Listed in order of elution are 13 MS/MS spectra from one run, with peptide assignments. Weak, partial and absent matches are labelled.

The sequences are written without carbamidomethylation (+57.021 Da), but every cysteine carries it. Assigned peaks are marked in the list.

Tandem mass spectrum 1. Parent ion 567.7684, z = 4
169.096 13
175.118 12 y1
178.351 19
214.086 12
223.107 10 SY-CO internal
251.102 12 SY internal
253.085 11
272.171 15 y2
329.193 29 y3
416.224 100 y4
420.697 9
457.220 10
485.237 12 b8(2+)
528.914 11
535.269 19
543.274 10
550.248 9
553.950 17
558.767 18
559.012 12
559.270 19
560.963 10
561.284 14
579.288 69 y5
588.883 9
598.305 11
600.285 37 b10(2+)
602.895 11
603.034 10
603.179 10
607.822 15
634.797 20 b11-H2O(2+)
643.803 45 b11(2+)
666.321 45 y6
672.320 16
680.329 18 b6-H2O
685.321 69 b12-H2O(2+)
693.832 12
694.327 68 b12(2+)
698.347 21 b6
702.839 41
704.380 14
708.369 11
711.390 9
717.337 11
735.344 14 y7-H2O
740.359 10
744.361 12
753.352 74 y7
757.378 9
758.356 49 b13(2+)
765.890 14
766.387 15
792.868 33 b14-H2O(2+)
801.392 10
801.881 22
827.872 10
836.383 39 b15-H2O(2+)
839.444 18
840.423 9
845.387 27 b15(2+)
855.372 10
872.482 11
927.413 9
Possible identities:
#1 LRPESDDRTESTQSSYSGPR	0.99

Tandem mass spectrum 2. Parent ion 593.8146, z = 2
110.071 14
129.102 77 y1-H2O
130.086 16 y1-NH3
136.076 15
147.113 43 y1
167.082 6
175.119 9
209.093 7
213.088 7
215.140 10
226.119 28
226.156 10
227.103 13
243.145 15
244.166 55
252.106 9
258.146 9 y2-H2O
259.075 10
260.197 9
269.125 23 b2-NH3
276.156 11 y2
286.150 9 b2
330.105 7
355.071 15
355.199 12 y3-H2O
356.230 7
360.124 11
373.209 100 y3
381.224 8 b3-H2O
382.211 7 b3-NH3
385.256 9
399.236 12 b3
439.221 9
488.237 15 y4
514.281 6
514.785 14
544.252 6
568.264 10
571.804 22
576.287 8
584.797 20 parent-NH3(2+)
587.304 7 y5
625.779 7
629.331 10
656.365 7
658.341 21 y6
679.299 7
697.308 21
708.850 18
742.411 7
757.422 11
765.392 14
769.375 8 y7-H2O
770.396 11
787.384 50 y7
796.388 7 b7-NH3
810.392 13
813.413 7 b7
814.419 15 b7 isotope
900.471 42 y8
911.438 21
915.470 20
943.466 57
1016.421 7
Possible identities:
#1 ERIEAVDPEK isolated at M+1	0.90

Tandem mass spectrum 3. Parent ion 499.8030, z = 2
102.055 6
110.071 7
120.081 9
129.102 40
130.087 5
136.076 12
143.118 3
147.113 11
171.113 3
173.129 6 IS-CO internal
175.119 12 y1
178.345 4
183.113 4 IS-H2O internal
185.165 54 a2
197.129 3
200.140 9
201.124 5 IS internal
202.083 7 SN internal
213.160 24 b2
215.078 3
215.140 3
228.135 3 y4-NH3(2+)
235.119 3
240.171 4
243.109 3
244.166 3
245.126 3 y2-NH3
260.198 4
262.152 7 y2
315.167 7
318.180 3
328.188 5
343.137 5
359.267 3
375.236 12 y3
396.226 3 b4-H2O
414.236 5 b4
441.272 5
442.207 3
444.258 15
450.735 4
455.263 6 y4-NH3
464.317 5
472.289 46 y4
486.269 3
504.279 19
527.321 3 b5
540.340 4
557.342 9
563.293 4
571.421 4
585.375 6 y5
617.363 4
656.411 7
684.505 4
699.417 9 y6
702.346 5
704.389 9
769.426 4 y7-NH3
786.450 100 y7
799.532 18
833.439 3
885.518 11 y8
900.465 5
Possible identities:
#1 IVSNIPISR	0.99
Likely also present: AKDIVIVLK (2+), giving y1 147.113, b2 200.140, y2 260.198, b3 315.167, y3 359.267, y5 571.421, y6 684.505, y7 799.532

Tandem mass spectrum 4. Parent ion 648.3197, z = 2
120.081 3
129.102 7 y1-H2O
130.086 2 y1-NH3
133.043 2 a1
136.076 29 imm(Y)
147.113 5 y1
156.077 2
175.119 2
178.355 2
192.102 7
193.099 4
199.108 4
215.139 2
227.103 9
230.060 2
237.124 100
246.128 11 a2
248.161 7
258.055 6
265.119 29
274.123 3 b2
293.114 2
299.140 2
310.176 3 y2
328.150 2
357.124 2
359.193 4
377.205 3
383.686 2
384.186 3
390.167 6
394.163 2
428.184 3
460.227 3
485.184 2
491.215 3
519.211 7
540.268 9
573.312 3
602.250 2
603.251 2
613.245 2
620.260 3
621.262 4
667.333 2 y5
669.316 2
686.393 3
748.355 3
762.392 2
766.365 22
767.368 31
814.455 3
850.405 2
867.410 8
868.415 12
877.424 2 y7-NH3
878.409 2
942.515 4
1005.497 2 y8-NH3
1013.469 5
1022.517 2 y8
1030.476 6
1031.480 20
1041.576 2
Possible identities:
#1 CLQQVDIEYK	0.90

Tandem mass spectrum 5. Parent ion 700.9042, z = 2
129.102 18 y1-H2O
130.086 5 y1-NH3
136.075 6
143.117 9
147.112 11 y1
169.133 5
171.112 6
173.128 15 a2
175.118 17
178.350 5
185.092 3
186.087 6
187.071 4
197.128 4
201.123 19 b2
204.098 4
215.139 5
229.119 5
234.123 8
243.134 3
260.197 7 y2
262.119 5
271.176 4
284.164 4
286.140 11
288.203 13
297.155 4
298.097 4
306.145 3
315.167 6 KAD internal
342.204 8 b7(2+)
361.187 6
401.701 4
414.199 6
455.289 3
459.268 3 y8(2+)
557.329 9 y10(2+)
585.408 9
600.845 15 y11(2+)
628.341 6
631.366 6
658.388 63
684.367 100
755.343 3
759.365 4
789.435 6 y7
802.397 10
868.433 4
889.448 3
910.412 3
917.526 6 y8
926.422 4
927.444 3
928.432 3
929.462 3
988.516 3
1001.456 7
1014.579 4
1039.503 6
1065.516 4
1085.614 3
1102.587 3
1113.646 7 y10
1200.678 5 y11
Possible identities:
#1 SISPVKADELTLK	0.99

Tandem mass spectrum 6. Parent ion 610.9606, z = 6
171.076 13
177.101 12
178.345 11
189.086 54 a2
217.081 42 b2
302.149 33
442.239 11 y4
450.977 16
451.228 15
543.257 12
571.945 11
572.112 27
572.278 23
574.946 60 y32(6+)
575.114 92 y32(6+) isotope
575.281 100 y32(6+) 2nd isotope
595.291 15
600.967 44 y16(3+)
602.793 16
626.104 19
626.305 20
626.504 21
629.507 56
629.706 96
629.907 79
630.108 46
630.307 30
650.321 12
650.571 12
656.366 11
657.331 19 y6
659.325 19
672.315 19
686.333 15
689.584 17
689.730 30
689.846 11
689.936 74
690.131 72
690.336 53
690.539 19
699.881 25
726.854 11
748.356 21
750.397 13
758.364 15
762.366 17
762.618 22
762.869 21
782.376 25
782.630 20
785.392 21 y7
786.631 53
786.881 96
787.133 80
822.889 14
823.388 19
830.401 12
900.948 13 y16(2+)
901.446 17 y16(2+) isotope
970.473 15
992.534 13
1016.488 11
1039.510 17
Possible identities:
#1 SEPGFPGSFSASDKITDHPEADKFQSLQSQTHGK	0.60

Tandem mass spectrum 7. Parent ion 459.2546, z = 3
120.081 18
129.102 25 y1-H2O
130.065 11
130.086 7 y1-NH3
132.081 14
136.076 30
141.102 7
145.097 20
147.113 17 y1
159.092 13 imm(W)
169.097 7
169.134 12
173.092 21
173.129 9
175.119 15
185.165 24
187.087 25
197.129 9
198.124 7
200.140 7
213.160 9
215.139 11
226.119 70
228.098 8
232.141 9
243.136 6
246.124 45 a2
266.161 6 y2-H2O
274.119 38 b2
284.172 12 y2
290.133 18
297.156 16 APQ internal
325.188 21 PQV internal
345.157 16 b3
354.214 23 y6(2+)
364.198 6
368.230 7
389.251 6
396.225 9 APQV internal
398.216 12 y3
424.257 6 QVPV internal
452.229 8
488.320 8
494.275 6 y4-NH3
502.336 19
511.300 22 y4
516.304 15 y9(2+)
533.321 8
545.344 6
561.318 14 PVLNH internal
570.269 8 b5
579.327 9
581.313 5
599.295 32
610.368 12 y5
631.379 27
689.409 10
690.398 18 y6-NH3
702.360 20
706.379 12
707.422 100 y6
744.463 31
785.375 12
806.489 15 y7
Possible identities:
#1 SWAPQVPVLNHK	0.99

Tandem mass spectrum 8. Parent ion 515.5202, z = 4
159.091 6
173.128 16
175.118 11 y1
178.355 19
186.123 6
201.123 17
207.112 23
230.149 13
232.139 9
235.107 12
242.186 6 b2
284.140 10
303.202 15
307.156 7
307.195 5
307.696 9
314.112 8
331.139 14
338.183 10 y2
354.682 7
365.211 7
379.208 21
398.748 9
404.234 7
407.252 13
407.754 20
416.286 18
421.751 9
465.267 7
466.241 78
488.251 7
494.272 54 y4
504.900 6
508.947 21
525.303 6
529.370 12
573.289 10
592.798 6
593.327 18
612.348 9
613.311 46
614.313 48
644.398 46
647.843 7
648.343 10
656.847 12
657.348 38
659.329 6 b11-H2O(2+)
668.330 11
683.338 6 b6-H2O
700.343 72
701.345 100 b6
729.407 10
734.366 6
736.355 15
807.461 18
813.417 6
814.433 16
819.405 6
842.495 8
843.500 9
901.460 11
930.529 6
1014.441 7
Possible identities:
#1 LKNDTEYKLETMVGVYR	0.90
Likely also present: TKKPWSLSFSFGR (3+), giving b2 230.149, y2 232.139, y3 379.208, y4 466.241, y5 613.311, y6 700.343

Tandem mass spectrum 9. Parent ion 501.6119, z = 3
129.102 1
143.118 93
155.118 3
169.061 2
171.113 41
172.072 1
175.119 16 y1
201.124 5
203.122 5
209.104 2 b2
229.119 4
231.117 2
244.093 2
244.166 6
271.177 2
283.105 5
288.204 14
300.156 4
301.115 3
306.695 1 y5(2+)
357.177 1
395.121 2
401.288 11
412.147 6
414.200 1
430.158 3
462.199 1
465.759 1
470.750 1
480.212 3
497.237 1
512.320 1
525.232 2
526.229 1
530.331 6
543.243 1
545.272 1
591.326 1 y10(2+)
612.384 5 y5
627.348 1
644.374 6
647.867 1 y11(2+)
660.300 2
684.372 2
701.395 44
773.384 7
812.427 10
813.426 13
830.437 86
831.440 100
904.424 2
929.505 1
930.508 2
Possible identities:
#1 AHLFDLGHPLLNR	0.85
Likely also present: VMLDWDPK (2+), giving b2 231.117, y2 244.166, y4 545.272, y5 660.300, y6 773.384, y7 904.424

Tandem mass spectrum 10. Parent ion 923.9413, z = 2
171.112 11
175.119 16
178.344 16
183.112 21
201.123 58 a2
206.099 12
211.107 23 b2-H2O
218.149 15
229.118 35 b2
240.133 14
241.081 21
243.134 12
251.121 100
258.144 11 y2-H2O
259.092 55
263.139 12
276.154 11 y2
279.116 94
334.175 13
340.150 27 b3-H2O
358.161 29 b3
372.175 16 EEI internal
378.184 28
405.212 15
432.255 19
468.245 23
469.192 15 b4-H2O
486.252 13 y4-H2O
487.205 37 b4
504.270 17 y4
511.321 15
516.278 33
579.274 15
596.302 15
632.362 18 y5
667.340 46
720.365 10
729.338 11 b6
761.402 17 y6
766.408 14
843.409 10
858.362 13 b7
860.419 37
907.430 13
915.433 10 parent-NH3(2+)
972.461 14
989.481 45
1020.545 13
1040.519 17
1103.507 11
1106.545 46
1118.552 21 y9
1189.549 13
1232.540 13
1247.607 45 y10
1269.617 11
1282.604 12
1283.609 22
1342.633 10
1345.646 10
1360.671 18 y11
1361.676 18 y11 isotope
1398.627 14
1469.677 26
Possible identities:
#1 EVEEIEEEVEKEVEK	0.99
Likely also present: MFVADGGECLVAQSYAK (2+), giving y2 218.149, b2 279.116, b3 378.184, y4 468.245, y5 596.302, y6 667.340, y7 766.408, y12 1282.604

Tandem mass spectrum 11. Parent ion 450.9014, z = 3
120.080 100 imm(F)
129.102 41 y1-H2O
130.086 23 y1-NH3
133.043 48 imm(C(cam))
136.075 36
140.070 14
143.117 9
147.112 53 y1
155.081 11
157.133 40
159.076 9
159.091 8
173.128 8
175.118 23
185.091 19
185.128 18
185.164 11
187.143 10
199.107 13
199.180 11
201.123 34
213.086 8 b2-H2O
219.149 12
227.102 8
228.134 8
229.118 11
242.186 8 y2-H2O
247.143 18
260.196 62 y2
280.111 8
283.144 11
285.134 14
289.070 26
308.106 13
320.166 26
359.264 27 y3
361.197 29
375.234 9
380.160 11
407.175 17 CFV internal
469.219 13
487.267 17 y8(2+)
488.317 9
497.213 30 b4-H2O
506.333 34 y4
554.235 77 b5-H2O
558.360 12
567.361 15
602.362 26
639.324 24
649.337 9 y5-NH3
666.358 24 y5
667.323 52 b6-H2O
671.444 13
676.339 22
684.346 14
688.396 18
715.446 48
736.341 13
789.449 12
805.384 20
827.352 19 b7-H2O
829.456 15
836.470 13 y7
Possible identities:
#1 ETFHGLCFVLK	0.99

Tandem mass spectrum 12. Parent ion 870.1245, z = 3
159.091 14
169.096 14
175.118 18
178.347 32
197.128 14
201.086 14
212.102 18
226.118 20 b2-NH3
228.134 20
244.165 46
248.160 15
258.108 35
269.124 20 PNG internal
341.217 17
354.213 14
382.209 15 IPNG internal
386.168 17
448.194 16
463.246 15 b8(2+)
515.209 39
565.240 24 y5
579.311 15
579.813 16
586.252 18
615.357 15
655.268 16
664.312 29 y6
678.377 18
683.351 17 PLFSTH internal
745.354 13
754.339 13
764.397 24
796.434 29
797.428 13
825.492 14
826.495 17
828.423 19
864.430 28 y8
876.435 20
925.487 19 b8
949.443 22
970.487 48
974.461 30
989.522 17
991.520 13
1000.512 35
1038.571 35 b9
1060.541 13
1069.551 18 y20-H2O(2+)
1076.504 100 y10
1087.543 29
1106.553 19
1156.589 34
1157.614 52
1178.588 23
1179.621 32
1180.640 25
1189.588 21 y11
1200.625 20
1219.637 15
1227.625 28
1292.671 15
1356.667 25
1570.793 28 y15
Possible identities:
#1 KNPLFSTHIPNGLLPDSIVNSGCK	0.90

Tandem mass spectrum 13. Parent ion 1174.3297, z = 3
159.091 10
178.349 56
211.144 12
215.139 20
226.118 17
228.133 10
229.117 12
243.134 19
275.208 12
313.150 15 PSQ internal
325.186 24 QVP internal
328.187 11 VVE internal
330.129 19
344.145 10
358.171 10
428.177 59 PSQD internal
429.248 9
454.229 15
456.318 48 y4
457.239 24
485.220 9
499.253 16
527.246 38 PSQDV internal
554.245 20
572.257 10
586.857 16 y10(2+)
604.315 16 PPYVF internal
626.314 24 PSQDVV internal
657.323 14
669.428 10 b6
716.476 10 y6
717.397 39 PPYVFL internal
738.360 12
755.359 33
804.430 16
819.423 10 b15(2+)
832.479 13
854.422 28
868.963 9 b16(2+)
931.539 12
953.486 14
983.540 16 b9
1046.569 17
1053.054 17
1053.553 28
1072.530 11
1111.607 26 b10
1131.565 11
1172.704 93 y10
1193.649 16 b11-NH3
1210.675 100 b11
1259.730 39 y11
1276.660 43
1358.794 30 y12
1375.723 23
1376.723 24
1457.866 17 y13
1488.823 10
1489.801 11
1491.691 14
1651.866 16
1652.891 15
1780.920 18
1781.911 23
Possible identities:
#1 KIVNTLNEAQVPSQDVVEVVVSPPYVFLPLVK	0.90
Likely also present: ELVDDLAMQVAACPQVEYLVTEDVSEEIVKK (3+), giving b2 243.134, y2 275.208, b5 572.257, y7 832.479, y8 931.539, y9 1046.569, y11 1276.660, y12 1375.723, y14 1651.866, y15 1780.920

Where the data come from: This sample is of Arabidopsis thaliana origin. Recorded for this sample: material: whole seedlings; time: 11 days old. The digestion used trypsin. The mass spectrometer used was Orbitrap Fusion Lumos, with HCD as the fragmentation method.